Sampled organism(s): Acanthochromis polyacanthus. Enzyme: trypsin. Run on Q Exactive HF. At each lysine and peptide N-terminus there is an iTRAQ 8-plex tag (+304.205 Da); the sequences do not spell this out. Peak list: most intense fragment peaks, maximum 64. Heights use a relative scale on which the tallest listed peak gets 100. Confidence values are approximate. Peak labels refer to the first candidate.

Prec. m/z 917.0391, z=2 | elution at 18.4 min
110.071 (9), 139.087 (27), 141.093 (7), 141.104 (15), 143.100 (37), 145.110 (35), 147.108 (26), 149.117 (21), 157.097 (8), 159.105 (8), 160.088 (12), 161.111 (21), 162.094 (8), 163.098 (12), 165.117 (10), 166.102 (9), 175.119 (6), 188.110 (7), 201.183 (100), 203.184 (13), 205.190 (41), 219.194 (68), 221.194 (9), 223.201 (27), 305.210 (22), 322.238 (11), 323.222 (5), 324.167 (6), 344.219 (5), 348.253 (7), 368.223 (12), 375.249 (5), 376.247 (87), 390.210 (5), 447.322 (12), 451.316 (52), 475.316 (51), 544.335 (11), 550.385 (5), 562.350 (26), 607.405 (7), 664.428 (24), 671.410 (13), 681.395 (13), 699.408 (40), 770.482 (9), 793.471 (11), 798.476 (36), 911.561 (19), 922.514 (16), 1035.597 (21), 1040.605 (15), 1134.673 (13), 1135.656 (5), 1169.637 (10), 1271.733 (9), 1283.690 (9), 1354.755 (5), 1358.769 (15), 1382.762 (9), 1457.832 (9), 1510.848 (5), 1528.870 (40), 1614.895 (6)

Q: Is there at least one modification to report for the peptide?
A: No reportable modification.

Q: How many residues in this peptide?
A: 12 residues.

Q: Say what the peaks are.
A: 451.32 y1 +K, 550.39 y2 +V, 607.41 y3 +G, 664.43 y4 +G, 793.47 y5 +E, 922.51 y6 +E, 1035.60 y7 +I, 1134.67 y8 +V, 1271.73 y9 +H, 1358.77 y10 +S, 1457.83 y11 +V, 376.25 b1 +A, 475.32 b2 +V, 562.35 b3 +S, 699.41 b4 +H, 798.48 b5 +V, 911.56 b6 +I, 1040.61 b7 +E, 1169.64 b8 +E, 1283.69 b10 +GG, 1382.76 b11 +V, 544.34 b3-18, 681.40 b4-18, 348.25 a1, 447.32 a2, 671.41 a4, 770.48 a5, 1354.76 a11, 157.10 internal GV, 324.17 internal VSH, 110.07 imm H, 305.21 intact tag

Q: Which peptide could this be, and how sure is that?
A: AVSHVIEEGGVK
Chance of being right: 0.99

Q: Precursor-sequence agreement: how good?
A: Compared with the calculated m/z (917.0381), the error amounts to +1.1 ppm.

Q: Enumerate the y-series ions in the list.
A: y1, y2, y3, y4, y5, y6, y7, y8, y9, y10 and y11.

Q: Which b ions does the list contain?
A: b1, b2, b3, b4, b5, b6, b7, b8, b10 and b11.

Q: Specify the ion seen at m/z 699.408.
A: The peak at m/z 699.408 comes from b4, that is, the first 4 residues (AVSH), charge 1+.